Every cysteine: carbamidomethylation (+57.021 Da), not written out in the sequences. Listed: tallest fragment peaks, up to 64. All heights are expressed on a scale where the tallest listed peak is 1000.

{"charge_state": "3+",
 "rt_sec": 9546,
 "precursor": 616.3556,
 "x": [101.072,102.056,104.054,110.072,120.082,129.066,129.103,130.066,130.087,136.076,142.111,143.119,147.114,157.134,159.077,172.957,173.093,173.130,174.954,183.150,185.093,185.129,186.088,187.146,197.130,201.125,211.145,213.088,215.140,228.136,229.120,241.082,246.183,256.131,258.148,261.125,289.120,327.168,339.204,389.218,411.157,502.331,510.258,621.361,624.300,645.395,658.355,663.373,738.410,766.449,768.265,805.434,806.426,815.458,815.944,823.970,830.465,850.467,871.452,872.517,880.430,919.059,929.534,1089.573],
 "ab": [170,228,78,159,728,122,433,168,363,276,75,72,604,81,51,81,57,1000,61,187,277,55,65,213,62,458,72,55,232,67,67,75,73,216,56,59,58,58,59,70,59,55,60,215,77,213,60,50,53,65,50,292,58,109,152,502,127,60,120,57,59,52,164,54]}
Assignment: SIN(deam)SRVFIGNLNTALVK, probability 0.70; alternatively SIN(deam)SRVFIGNLNTAIVK, probability 0.30
Ions assigned (best match):
147.114	y1
246.183	y2
645.395	y6
872.517	y8
766.449	y14(2+)
823.970	y15(2+)
201.125	b2
658.355	b6
1089.573	b10
129.103	y1-H2O
130.087	y1-NH3
815.458	y15-NH3(2+)
173.130	a2
157.134	int. AL-CO
173.093	int. TA
185.129	int. AL
228.136	int. NL
229.120	int. IN(deam)
120.082	imm(F)

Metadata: Source organism: Homo sapiens. Conditions of this sample: method: Q Exactive, LC-MS/MS. Digested with trypsin. Note that fragmentation was by HCD.